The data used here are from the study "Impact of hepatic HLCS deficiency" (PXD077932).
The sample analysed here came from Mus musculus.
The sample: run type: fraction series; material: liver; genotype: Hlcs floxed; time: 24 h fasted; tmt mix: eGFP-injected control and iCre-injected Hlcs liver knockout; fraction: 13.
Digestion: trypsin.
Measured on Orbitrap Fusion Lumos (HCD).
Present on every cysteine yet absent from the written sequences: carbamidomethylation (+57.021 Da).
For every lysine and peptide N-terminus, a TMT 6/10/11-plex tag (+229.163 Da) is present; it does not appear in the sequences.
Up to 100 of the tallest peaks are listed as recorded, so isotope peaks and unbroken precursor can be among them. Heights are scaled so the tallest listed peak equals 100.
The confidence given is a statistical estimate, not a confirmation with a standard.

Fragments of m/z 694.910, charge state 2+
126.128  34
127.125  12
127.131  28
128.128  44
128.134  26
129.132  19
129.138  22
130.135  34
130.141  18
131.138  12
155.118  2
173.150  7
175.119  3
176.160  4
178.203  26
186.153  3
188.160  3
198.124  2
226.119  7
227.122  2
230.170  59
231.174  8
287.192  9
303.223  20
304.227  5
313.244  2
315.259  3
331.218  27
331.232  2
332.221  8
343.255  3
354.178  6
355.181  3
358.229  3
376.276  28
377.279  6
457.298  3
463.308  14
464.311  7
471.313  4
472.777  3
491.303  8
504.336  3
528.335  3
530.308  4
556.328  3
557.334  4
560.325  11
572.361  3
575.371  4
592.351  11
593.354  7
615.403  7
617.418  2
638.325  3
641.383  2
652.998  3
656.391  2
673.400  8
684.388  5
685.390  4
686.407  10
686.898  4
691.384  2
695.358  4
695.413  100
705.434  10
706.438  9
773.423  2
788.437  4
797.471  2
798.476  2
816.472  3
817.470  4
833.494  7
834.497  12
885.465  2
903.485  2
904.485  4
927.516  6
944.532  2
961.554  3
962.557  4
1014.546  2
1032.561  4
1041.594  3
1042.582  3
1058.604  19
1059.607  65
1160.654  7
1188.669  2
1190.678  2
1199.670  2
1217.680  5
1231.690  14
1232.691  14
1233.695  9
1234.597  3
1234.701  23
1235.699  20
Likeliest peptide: TPQQLESK
Match confidence: near certain, 99%
PTMs: only the fixed ones
Elemental formula: C55[13C]8H107N13[15N]2O19
Calculated monoisotopic mass: 1387.8077 Da
Bonds covered: 7 of 7
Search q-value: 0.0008
Taxon: Mus musculus
Measured neutral mass: 1387.805 Da
Order not fixed by the main ion series: none
Peak labels:
126.128,reporter
127.125,reporter
127.131,reporter
128.128,reporter
128.134,reporter
129.132,reporter
129.138,reporter
130.135,reporter
130.141,reporter
131.138,reporter
230.170,cleaved tag
231.174,cleaved tag iso1
303.223,a1
304.227,a1 iso1
331.218,b1
332.221,b1 iso1
354.178,int PQQ
376.276,y1
377.279,y1 iso1
463.308,y2
464.311,y2 iso1
528.335,a3
556.328,b3
592.351,y3
593.354,y3 iso1
656.391,a4
684.388,b4
685.390,b4 iso1
705.434,y4
797.471,b5
798.476,b5 iso1
816.472,y5-NH3
833.494,y5
944.532,y6-NH3
961.554,y6
1058.604,y7